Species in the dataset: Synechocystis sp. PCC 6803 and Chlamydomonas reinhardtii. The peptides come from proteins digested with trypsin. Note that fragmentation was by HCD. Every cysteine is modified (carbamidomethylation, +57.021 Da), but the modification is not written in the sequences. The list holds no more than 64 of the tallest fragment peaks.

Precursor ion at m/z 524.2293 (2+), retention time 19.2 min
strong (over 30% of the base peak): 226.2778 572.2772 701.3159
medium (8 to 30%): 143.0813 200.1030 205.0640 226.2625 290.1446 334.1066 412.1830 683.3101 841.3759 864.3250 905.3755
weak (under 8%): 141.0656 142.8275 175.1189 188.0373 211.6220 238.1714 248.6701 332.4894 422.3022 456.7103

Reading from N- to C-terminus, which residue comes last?
It is arginine (R).

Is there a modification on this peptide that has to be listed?
Yes, oxidation on M4.

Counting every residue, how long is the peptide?
Residue count: 10.

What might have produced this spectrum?
AAGM[+15.9949]EPGQDR
Probability correct: 99%

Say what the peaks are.
- y1, 175.1189
- y2, 290.1446
- y5, 572.2772
- y6, 701.3159
- y8, 905.3755
- b2, 143.0813
- b3, 200.1030
- y6-H2O, 683.3101
- y8-CH4SO, 841.3759
- b5-CH4SO, 412.1830
- internal GM[+15.9949], 205.0640
- internal GM[+15.9949]E, 334.1066

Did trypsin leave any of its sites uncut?
There are none.

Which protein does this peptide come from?
Uncharacterized protein (CHLRE_09g406550v5, A0A2K3DFA9, Chlamydomonas reinhardtii), residues 151 to 160.

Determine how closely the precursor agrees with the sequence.
Against the calculated m/z of 524.2298, the error is -1.0 ppm.